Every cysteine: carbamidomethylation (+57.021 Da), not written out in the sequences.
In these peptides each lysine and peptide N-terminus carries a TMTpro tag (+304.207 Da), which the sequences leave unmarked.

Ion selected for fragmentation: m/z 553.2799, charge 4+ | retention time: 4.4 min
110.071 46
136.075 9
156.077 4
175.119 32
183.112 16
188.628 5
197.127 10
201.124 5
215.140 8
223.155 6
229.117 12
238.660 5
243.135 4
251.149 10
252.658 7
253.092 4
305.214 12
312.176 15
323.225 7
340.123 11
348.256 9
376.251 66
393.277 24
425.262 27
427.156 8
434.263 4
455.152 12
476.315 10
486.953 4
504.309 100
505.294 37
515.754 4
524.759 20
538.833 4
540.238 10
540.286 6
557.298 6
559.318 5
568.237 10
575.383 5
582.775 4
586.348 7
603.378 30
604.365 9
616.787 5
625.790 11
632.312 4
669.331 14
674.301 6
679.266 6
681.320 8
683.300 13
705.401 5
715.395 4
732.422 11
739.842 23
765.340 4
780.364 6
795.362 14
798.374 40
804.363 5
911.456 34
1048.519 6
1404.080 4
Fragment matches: 175.119: y1+ +R | 312.176: y2+ +H | 425.262: y3+ +I | 540.286: y4+ +D | 669.331: y5+ +E | 798.374: y6+ +E | 911.456: y7+ +L | 1048.519: y8+ +H | 524.759: y8++ | 625.790: y10++ +SD | 683.300: y11++ +D | 739.842: y12++ +L | 804.363: y13++ +Q(+0.98) | 376.251: b1+ +A | 504.309: b2+ +Q | 603.378: b3+ +V | 732.422: b4+ +Q(+0.98) | 780.364: y6-H2O+ | 515.754: y8-H2O++ | 616.787: y10-H2O++ | 674.301: y11-H2O++ | 795.362: y13-H2O++ | 586.348: b3-NH3+ | 715.395: b4-NH3+ | 348.256: a1+ | 476.315: a2+ | 575.383: a3+ | 201.124: VQ(+0.98)-CO internal | 215.140: Q(+0.98)L-CO internal | 223.155: HL-CO internal | 229.117: VQ(+0.98) internal | 243.135: Q(+0.98)L internal | 251.149: HL internal | 253.092: DH internal | 340.123: SDH internal | 455.152: DSDH internal | 110.071: imm(H) | 305.214: cleaved tag
Interpretation: AQVQ(+0.98)LDSDHLEEDIHR
Estimated probability: 98%
Formula: C87[13C]7H149N25[15N]2O34; Share of listed intensity explained: 75%; Backbone bonds with an ion: 14 of 15; Source protein: Neurofilament medium polypeptide (NEFM, P07197); Neutral mass: 2209.090 Da

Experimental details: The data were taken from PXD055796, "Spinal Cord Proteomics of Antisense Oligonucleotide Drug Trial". The origin of the sample is Homo sapiens. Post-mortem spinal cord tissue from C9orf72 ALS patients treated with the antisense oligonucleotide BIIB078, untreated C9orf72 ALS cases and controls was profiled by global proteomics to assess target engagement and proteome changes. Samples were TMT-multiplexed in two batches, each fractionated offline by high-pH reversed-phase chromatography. Experimental condition: run type: fraction series; material: spinal cord tissue; extract: high-pH reversed-phase peptide fraction; fraction: 24. Protease used: trypsin. Acquired on Orbitrap Astral with HCD.